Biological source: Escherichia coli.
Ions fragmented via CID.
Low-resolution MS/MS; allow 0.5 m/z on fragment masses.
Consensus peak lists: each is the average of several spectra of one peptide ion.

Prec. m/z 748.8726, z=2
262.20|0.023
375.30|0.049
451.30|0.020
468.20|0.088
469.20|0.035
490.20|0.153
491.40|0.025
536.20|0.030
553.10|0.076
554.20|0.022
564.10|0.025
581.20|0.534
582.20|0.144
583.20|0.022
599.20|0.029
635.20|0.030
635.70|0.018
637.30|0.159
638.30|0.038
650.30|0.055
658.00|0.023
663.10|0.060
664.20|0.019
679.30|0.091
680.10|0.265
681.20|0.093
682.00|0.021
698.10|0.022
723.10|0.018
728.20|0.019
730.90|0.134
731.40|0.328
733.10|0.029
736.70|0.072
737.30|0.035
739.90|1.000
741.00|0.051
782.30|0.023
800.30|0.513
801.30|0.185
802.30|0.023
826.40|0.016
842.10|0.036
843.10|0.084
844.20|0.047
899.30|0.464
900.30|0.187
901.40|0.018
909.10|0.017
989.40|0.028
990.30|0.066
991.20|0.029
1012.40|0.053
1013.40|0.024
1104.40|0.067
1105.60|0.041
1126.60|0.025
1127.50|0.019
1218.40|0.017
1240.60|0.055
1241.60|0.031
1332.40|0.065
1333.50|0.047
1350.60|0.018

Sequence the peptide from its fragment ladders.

Since the precursor at m/z 748.8726 has charge 2+, its neutral mass is 1495.731 Da.

From a start of water plus a proton (19.018), the y ions read from the C-terminal end:
y2 262.20: +243.18 = a gap that fits D + K/Q, or E + N, or G + W, or R + S (order open)
y3 375.30: +113.10 = L/I
y4 490.20: +114.90 = D
y5 637.30: +147.10 = F
y6 800.30: +163.00 = Y
y7 899.30: +99.00 = V
y8 1012.40: +113.10 = L/I
y9 1126.60: +114.20 = N
y10 1240.60: +114.00 = N
Last y ion to whole peptide (MH+): 256.14 = maybe K/Q + K/Q

Reading, N- to C-terminus: [256.14]NNLVYFDL[243.18] (unresolved stretches are given as masses). L is written for L/I.

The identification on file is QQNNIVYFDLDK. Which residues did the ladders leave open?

- QQ: calculated 256.117, observed 256.14
- DK: calculated 243.122, observed 243.18
Whole peptide: calculated 1495.731 Da, measured 1495.731.

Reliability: almost certain
Labelled peaks:
y2 262.20
y3 375.30
y4 490.20
y5 637.30
y6 800.30
y7 899.30
y8 1012.40
y9 1126.60
y10 1240.60
y6-H2O 782.30
b4-NH3 468.20
b5-NH3 581.20
b6-H2O 679.30
b8-H2O 989.40
b9-H2O 1104.40
parent-H2O++ 739.90
b4-NH3 isotope 469.20
y4 isotope 491.40
b5-NH3 isotope 582.20
y5 isotope 638.30
y6 isotope 801.30
y7 isotope 900.30
y8 isotope 1013.40
b9-H2O isotope 1105.60
y9 isotope 1127.50
y10 isotope 1241.60